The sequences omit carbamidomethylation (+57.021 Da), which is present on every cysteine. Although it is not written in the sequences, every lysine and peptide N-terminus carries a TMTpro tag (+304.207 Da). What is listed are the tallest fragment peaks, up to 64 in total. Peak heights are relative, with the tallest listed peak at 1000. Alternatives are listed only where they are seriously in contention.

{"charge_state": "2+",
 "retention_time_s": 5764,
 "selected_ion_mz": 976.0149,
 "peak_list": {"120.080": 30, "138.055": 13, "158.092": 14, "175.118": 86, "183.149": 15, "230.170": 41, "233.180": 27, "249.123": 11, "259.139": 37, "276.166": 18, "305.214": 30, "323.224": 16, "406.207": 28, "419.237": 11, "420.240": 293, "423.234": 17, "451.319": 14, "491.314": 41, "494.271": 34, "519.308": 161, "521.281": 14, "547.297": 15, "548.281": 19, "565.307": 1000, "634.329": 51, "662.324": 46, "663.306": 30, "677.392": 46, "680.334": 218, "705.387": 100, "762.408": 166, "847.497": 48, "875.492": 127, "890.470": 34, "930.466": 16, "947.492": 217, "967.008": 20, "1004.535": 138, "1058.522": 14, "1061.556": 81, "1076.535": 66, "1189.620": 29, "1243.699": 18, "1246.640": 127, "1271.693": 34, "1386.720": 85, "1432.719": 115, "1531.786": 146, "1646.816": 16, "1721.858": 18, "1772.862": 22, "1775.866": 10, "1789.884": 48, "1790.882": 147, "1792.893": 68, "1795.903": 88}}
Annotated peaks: 175.12 y1 +R, 276.17 y2 +T, 423.23 y3 +F, 494.27 y4 +A, 565.31 y5 +A, 680.33 y6 +D, 890.47 y8 +PI, 947.49 y9 +G, 1076.54 y10 +E, 1189.62 y11 +I, 1246.64 y12 +G, 1432.72 y13 +W, 1531.79 y14 +V, 420.24 b1 +D, 519.31 b2 +V, 705.39 b3 +W, 762.41 b4 +G, 875.49 b5 +I, 1004.54 b6 +E, 1061.56 b7 +G, 1271.69 b9 +PI, 1386.72 b10 +D, 158.09 y1-NH3, 259.14 y2-NH3, 406.21 y3-NH3, 547.30 y5-H2O, 548.28 y5-NH3, 662.32 y6-H2O, 663.31 y6-NH3, 930.47 y9-NH3, 1058.52 y10-H2O, 491.31 a2, 677.39 a3, 847.50 a5, 1243.70 a9, 967.01 precursor-H2O++, 249.12 internal-FT, 120.08 immonium F, 305.21 whole tag
Sequence: DVWGIEGPIDAAFTR - very high
Chemical formula: C83[13C]7H136N20[15N]2O26; Precursor mass error: -1.0 ppm; Bonds covered: 13 of 14; Source protein: Vitronectin (VTN, P04004); Species: Homo sapiens; Measured neutral mass: 1950.015 Da; Order not fixed by the main ion series: P8-I9

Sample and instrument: Sample from Homo sapiens. Protein cleavage by trypsin. The instrument was Orbitrap Exploris 480, and the fragmentation method was HCD.